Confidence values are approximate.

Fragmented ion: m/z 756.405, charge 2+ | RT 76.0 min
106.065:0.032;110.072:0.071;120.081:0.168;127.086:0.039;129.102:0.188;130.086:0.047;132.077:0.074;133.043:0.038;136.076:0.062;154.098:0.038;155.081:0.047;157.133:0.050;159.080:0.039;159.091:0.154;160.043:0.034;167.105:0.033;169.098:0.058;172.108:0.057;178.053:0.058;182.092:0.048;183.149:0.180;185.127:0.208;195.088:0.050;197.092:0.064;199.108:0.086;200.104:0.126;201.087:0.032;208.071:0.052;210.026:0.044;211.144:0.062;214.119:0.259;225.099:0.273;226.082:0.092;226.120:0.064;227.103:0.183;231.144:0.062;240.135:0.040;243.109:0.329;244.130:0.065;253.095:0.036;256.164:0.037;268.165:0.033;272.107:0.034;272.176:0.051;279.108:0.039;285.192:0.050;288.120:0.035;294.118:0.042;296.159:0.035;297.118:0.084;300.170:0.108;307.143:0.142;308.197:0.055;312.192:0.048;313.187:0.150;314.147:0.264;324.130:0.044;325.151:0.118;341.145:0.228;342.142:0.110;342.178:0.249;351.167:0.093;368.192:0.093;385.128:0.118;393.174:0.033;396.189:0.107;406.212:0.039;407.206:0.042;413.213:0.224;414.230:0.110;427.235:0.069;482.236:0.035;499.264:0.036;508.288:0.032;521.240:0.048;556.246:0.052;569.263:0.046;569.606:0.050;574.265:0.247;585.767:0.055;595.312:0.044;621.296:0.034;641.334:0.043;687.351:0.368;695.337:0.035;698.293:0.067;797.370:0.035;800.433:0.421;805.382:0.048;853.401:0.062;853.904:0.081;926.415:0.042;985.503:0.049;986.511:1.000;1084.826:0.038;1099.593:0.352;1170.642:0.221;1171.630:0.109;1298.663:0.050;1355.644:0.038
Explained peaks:
m/z 133.043: immonium C(cam)
m/z 159.091: immonium W
m/z 172.108: internal QA-CO
m/z 185.127: y1
m/z 197.092: b2-NH3
m/z 200.104: internal QA
m/z 214.119: b2
m/z 243.109: internal NQ
m/z 256.164: y2
m/z 272.176: internal IW-CO
m/z 296.159: y3-NH3
m/z 300.170: internal IW
m/z 313.187: y3
m/z 314.147: internal NQA
m/z 325.151: b3-NH3
m/z 342.178: b3
m/z 396.189: b4-NH3
m/z 413.213: b4
m/z 414.230: y4
m/z 499.264: internal QAIW
m/z 508.288: b5-H2O
m/z 574.265: y5
m/z 641.334: y11-NH3^2
m/z 687.351: y6
m/z 800.433: y7
m/z 986.511: y8
m/z 1099.593: y9
m/z 1170.642: y10
Candidates, best first:
1. VNQAIWLLC[Carbamidomethyl]TGAR[Label:13C(6)15N(4)], almost certain
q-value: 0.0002; Species: Homo sapiens; Order not shown by the fragments: V1-N2

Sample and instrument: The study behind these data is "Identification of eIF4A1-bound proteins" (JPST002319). organism=Homo sapiens. Conditions of this sample: strain: HEK293; material: cells; extract: streptavidin pulldown; silac mix: light naive cells vs heavy SBP-tagged eIF4A1-expressing cells. Proteolysis was carried out with trypsin. Instrument: Q Exactive.